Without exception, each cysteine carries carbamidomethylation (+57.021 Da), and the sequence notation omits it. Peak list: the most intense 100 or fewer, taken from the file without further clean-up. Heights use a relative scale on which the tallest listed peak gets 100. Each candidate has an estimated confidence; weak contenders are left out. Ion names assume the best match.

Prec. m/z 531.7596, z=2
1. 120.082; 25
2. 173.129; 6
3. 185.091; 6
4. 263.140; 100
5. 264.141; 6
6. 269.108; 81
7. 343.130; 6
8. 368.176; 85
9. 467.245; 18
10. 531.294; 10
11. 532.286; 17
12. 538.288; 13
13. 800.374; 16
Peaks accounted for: imm F (120.082) | y2 (263.140) | y2 isotope (264.141) | b2 (269.108) | b3 (368.176) | b4 (467.245) | b7 (800.374)
Top hit: MHVVAFDPF (confidence 0.99)
Modified residues: none | Molecular formula: C51H71N11O12S | Explained intensity: 85% | Cleavages seen: 4 of 8 | Species: Brucella abortus | Observed mass: 1061.505 Da | Termini: one end was not made by the enzyme | Order not fixed by the main ion series: M1-H2, A5-D7, P8-F9

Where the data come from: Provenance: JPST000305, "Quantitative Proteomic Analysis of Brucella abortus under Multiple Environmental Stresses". Sample from Brucella abortus. Experimental condition: strain: 104-M; material: cells. The digestion used trypsin. Acquired on Q Exactive.